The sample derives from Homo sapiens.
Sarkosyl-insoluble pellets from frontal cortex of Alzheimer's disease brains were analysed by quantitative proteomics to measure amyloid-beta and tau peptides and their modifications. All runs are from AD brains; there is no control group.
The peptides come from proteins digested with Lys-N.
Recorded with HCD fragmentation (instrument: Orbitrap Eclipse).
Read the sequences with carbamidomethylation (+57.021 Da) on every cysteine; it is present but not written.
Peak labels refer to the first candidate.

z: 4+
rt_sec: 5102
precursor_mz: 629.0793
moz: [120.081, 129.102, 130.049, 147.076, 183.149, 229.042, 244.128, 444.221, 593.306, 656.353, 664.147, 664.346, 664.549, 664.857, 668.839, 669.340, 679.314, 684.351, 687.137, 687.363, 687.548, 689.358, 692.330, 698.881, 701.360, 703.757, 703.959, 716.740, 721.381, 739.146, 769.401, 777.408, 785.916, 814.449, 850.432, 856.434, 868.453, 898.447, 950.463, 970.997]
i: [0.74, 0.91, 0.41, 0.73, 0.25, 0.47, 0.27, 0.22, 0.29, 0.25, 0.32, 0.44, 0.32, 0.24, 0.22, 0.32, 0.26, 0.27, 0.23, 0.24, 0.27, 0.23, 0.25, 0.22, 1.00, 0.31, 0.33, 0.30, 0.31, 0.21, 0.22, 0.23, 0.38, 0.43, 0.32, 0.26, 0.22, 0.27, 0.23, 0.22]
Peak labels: y1-NH3 130.049; y1 147.076; b3 444.221; b10^2+ 593.306; y12^2+ 664.857; y6 689.358; b6 701.360; y13^2+ 721.381; y14-NH3^2+ 777.408; y14^2+ 785.916; b7 814.449; y15^2+ 850.432; b15^2+ 856.434; y16-NH3^2+ 898.447
Sequence: KEWSGLLEELARNGQIDKEAVQ
How sure: 90%
Mods: none | Chemical formula: C109H177N31O37 | Calculated monoisotopic mass: 2512.2922 Da | Error: -1.6 ppm | Residues the ladder does not order: K1-W3, S4-L6, A11-Q15, D17-V21